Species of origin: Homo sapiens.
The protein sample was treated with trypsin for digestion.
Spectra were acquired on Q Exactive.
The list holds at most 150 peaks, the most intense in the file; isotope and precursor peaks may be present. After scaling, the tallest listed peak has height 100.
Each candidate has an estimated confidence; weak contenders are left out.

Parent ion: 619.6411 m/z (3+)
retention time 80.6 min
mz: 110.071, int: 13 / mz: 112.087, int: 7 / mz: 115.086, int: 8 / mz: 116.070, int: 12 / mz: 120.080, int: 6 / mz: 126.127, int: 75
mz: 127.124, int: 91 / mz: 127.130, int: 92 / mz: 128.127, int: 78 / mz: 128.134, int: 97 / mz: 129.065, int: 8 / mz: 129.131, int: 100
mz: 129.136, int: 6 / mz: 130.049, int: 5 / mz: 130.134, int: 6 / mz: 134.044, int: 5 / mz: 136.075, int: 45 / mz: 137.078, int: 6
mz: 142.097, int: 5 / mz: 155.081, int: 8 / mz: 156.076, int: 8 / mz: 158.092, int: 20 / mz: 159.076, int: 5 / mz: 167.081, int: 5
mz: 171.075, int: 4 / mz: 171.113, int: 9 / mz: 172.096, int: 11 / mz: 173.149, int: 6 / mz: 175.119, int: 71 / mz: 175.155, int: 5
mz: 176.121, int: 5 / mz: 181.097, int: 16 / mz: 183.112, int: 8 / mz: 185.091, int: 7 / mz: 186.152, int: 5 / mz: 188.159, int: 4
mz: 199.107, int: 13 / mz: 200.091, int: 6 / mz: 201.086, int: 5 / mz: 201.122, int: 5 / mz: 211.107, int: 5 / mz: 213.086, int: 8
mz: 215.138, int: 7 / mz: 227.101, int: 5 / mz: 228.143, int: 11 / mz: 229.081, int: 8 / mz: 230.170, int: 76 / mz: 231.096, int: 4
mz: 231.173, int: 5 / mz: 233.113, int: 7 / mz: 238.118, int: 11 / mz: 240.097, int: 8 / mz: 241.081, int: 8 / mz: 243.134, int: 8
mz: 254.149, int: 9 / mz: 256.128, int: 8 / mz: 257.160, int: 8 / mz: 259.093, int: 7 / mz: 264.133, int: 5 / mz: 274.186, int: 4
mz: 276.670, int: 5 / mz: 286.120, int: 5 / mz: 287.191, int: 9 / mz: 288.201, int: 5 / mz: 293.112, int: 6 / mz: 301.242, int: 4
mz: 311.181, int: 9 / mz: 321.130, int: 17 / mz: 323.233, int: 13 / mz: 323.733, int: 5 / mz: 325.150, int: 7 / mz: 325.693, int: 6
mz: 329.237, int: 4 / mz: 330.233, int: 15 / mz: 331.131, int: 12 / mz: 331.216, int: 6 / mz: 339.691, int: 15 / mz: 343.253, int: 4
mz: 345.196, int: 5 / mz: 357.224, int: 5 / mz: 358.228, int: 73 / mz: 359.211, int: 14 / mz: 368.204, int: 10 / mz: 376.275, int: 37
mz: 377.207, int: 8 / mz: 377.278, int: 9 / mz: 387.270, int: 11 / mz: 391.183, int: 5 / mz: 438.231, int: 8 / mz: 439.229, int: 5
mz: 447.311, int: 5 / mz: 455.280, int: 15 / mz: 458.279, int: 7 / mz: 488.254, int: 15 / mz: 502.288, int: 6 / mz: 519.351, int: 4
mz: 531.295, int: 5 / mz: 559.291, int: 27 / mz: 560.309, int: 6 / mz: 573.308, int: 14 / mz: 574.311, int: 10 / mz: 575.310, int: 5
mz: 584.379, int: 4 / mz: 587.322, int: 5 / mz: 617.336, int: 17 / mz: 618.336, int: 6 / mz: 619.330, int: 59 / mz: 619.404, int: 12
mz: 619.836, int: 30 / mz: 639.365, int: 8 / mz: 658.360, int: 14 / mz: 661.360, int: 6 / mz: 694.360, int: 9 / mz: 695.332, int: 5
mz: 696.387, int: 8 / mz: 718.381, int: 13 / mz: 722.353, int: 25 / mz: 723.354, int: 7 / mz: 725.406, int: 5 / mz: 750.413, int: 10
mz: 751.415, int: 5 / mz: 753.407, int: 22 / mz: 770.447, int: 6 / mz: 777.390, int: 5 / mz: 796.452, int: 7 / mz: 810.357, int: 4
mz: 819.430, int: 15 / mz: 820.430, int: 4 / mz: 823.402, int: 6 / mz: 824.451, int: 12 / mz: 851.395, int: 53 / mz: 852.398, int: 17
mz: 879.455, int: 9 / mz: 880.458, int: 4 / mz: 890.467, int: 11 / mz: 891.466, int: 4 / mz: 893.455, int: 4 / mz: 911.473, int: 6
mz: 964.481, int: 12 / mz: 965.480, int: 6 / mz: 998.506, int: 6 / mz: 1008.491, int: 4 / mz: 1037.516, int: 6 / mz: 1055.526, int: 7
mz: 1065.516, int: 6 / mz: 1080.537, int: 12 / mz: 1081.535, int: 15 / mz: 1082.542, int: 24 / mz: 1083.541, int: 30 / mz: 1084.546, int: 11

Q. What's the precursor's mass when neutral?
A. The calculation (m/z − 1.00728) × 3 returns 1855.901 Da.

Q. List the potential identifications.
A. [TMT6plex]-GAPPSGGASSGPTIEEVD
ID confidence: 0.99
Next best: -

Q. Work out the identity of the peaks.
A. tag reporter (129.131) | tag reporter (128.134) | tag reporter (127.130) | tag reporter (127.124) | tag reporter (128.127) | intact tag (230.170) | tag reporter (126.127) | b2 (358.228) | b7 (753.407) | b3 (455.280) | a2 (330.233) | b8 (824.451) | b1 (287.191) | b5 (639.365) | b6 (696.387) | y2 (233.113) | a8 (796.452) | b11 (1055.526) | tag reporter (129.136) | b9 (911.473) | b11-H2O (1037.516) | b10 (998.506) | tag reporter (130.134) | intact tag isotope (231.173) | y1 (134.044)

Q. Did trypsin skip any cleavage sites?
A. No.